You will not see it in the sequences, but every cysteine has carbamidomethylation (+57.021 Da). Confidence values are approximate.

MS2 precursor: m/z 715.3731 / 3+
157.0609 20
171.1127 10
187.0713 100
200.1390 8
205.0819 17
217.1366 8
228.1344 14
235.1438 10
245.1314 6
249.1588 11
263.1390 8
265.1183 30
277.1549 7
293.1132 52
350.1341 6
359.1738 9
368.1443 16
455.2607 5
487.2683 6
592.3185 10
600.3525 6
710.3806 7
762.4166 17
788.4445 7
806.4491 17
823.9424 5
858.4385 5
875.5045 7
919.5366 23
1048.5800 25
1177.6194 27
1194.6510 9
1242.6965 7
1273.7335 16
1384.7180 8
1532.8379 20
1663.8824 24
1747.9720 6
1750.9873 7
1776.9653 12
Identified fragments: {"y(2)-H2O+": 187.0713, "int YE": 293.1132, "int YE-CO": 265.1183, "b(11)+": 1177.6194, "b(10)+": 1048.5800, "b(15)+": 1663.8824, "b(9)+": 919.5366, "b(14)+": 1532.8379, "b(8)+": 806.4491, "y(2)+": 205.0819, "y(3)+": 368.1443, "b(3)+": 228.1344, "b(16)+": 1776.9653, "int IY-CO": 249.1588, "b(6)+": 592.3185, "b(2)+": 171.1127, "int NLM": 359.1738, "int LM-CO": 217.1366, "a(3)+": 200.1390, "int IY": 277.1549, "b(8)-H2O+": 788.4445, "b(13)++": 710.3806, "y(3)-H2O+": 350.1341, "int KNLM": 487.2683, "int LM": 245.1314, "b(5)+": 455.2607}
Candidate sequences:
1) AVGNLHTLLEEKNLMIYEG, firm, 99%
Molecular formula: C95H154N24O30S
From protein: TATA-box-binding protein (tbp, A0A060HKL2)
Protein positions: 183-201
Taxon: Nitrososphaera viennensis
Precursor neutral mass: 2143.097 Da
Residues the ladder does not order: A1-V2, N4-L5, T7-L8, K12-N13, E18-G19

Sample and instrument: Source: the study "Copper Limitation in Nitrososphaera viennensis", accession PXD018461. Origin (species): Nitrososphaera viennensis EN76. Conditions of this sample: strain: EN76; material: cells; treatment: copper limitation (TETA chelator); time: 13 days; extract: TRIzol protein extract. Proteins were digested with trypsin. Measured on Q Exactive Plus. Fragment peaks have been charge-reduced to 1+ wherever their charge could be determined.